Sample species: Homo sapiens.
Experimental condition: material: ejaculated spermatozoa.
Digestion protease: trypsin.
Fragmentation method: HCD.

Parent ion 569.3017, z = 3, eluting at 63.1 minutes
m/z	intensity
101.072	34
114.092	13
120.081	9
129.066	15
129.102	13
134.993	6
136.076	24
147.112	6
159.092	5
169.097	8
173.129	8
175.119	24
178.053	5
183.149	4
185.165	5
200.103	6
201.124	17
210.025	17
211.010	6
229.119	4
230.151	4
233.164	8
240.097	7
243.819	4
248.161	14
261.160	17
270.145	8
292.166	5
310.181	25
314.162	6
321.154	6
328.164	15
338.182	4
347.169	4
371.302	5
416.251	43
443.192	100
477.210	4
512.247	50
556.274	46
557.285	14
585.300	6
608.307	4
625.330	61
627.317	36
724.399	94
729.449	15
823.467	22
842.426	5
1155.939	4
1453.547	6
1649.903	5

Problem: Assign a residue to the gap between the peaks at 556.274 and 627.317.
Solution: The gap comes to 71.043. The residue that fits is alanine (A), residue mass 71.037.

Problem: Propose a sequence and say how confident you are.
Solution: [+42.0106]-VWDLAQQVVLSSYR
P(correct): 0.99

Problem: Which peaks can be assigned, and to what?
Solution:
443.192  b3
724.399  y6
625.330  y5
512.247  y4
556.274  b4
627.317  b5
101.072  immonium Q
175.119  y1
136.076  immonium Y
823.467  y7
201.124  int(LS)
328.164  b2
114.092  a1
173.129  int(LS-28)
321.154  y2-17
200.103  int(AQ)
159.092  immonium W
608.307  y5-17
338.182  y2
229.119  int(DL)